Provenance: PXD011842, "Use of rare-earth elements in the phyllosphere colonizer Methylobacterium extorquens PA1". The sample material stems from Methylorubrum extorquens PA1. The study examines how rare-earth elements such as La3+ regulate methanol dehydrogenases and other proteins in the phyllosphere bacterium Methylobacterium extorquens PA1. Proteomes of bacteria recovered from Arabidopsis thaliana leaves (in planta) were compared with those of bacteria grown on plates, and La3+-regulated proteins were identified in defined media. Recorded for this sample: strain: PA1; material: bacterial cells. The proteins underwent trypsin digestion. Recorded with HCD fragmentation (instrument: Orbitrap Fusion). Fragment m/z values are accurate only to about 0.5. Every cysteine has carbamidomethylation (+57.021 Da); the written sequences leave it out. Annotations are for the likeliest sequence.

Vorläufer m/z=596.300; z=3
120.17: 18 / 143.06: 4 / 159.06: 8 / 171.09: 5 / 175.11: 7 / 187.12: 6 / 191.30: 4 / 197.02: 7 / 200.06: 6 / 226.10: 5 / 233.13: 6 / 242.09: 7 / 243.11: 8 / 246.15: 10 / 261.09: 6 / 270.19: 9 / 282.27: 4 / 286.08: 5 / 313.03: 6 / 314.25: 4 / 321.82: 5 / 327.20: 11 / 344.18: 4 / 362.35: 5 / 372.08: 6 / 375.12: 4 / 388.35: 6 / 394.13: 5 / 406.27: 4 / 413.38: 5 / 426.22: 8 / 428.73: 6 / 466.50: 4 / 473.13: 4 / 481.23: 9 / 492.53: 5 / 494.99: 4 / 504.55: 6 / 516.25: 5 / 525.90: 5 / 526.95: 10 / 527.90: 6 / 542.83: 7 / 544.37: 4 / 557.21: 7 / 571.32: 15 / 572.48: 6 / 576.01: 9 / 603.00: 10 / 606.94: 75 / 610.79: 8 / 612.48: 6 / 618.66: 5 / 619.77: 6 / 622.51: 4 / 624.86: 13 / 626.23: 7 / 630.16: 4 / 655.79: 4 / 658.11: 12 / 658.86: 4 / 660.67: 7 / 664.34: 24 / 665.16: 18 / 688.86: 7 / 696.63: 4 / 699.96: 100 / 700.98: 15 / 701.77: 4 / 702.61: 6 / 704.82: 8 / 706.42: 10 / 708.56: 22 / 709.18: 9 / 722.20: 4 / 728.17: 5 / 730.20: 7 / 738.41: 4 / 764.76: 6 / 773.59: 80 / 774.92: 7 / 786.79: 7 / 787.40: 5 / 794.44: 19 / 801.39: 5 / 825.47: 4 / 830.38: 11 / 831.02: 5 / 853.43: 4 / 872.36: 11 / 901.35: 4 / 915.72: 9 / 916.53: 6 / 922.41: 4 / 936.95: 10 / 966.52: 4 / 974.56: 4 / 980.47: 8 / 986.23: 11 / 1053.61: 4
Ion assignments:
| m/z | ion |
|---|---|
| 120.17 | F immonium |
| 175.11 | y1 |
| 242.09 | b3 |
| 388.35 | y3 |
| 571.32 | y10^2 |
| 606.94 | y11^2 |
| 664.34 | y12^2 |
| 699.96 | y13^2 |
| 706.42 | y6-NH3 |
| 773.59 | y14^2 |
| 830.38 | y15^2 |
Call: GALFADAGTLFGYDGRR
Posterior probability: 99%
Mods: none; Bond coverage: 8 of 16; Protein match: Outer membrane protein assembly factor BamA (bamA, A0A2N9ASX0); Position in protein: 750-766; Observed mass: 1785.878 Da; Order taken from the database: G1-A2, G8-D14, G15-R16